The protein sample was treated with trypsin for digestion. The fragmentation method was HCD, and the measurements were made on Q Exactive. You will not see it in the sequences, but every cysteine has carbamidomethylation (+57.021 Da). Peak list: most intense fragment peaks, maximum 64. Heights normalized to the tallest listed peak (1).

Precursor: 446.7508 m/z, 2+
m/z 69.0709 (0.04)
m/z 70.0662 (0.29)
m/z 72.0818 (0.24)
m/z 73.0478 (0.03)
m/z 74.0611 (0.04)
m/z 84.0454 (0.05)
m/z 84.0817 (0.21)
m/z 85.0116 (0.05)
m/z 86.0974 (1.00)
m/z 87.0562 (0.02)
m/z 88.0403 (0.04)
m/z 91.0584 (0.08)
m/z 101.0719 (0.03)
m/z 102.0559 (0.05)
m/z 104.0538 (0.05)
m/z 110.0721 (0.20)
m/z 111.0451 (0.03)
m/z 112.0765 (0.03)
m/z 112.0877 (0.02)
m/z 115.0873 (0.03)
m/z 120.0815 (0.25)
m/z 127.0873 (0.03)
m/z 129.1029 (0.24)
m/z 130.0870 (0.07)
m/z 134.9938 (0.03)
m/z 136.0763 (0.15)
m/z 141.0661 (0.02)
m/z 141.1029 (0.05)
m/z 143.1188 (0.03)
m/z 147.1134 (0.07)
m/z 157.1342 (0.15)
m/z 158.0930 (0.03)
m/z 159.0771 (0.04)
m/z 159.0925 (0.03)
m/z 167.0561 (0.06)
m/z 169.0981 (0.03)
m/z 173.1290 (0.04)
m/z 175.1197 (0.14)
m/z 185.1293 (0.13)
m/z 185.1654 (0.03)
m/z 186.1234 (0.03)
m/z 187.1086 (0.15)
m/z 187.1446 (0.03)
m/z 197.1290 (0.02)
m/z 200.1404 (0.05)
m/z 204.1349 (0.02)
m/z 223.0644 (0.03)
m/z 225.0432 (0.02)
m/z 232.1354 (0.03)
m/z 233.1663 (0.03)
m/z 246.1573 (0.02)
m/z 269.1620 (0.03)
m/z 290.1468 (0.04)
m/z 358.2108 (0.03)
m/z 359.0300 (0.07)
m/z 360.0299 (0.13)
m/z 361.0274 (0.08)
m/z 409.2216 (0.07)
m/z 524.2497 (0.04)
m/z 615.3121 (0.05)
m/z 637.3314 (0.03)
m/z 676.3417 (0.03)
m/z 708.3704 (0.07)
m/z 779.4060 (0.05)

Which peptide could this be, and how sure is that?
IAALDYAR, probability 0.99

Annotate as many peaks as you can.
y_1 175.1197
y_2 246.1573
y_3 409.2216
y_4 524.2497
y_5 637.3314
y_6 708.3704
y_7 779.4060
b_2 185.1293
y_1-NH3 158.0930
a_2 157.1342
immonium L/I 86.0974
immonium D 88.0403
immonium R-NH3 112.0877
immonium Y 136.0763